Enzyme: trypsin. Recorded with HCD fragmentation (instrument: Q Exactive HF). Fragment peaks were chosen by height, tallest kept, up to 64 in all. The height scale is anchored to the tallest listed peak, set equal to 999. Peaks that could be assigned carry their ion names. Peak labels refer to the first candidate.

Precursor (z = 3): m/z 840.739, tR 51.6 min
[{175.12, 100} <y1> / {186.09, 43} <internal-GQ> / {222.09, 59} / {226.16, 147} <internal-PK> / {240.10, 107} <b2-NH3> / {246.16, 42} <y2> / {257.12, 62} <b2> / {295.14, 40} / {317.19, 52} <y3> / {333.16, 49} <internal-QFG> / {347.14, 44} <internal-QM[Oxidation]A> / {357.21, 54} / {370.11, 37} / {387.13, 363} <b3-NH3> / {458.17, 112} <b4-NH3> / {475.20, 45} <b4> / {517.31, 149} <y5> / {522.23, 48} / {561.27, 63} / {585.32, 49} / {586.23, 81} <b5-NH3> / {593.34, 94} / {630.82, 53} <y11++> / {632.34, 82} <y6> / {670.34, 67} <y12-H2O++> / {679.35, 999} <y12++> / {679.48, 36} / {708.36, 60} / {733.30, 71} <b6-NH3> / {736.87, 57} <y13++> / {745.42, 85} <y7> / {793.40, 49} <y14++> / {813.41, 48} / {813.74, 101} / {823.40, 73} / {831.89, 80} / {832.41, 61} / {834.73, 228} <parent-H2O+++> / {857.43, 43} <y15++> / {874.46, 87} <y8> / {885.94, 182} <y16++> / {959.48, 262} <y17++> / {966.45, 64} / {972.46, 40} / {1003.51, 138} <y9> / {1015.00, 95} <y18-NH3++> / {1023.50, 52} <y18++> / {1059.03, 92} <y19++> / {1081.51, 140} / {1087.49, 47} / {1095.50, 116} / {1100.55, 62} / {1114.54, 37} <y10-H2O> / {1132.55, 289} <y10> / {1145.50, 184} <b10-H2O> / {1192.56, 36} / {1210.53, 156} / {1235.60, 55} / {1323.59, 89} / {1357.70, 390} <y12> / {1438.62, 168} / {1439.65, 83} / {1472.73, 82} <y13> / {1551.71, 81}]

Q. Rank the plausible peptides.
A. QQM[Oxidation]AQFGQLDPKEEELDSIAAR [0.99]

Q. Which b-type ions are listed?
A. b2 and b4.